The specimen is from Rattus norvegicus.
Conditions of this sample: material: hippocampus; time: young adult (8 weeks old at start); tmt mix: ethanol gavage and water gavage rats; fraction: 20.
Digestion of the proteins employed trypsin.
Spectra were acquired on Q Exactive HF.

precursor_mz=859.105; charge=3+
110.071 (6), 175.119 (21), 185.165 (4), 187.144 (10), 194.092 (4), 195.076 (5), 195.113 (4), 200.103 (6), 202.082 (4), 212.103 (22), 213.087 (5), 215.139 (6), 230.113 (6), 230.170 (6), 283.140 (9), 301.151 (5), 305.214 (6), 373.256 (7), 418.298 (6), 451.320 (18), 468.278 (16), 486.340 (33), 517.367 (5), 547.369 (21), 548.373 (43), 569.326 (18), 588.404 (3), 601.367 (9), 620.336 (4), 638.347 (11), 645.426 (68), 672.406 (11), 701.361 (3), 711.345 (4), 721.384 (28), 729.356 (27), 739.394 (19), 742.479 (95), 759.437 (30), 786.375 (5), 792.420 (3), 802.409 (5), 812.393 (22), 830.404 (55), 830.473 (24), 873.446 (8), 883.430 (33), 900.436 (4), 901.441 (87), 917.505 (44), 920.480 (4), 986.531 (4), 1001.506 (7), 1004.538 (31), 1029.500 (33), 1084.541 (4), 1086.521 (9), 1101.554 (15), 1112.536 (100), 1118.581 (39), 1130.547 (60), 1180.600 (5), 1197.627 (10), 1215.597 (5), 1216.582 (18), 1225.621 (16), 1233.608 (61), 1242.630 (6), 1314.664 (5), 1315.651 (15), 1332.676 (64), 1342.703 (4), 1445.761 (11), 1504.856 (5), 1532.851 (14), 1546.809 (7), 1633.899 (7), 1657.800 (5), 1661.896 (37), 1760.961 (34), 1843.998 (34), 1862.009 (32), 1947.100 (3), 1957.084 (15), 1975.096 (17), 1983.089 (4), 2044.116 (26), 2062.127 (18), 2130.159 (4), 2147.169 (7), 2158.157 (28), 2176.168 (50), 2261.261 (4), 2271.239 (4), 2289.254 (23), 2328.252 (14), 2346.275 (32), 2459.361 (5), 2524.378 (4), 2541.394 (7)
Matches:
  [+304.2071]-YTC[+57.0215]TAQTIVDNSSASADLVVR (prob. 99%)
PTMs: a TMTpro tag on the N-terminus and carbamidomethylation on C3; Molecular formula: C102[13C]7H180N28[15N]2O39S; Theoretical neutral mass: 2574.2920 Da; Intensity explained: 55%; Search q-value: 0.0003; From protein: Contactin-1 (Cntn1, Q63198); Protein positions: 583-603; Order not fixed by the main ion series: none
Fragment matches: 175.12 -> y1 | 187.14 -> internal-TI-CO | 200.10 -> internal-AQ | 202.08 -> internal-NS | 212.10 -> internal-QT-H2O | 215.14 -> internal-TI | 230.11 -> internal-QT | 283.14 -> internal-TAQ-H2O | 301.15 -> internal-TAQ | 305.21 -> whole tag | 373.26 -> y3 | 468.28 -> b1 | 486.34 -> y4 | 569.33 -> b2 | 601.37 -> y5 | 672.41 -> y6 | 701.36 -> a3 | 711.35 -> b3-H2O | 729.36 -> b3 | 759.44 -> y7 | 802.41 -> a4 | 812.39 -> b4-H2O | 830.40 -> b4 | 830.47 -> y8 | 873.45 -> a5 | 883.43 -> b5-H2O | 901.44 -> b5 | 917.51 -> y9 | 986.53 -> y10-H2O | 1001.51 -> a6 | 1004.54 -> y10 | 1029.50 -> b6 | 1101.55 -> y11-NH3 | 1112.54 -> b7-H2O | 1118.58 -> y11 | 1130.55 -> b7 | 1215.60 -> y12-H2O | 1216.58 -> y12-NH3 | 1225.62 -> b8-H2O | 1233.61 -> y12 | 1314.66 -> y13-H2O | 1315.65 -> y13-NH3 | 1332.68 -> y13 | 1342.70 -> b9 | 1445.76 -> y14 | 1546.81 -> y15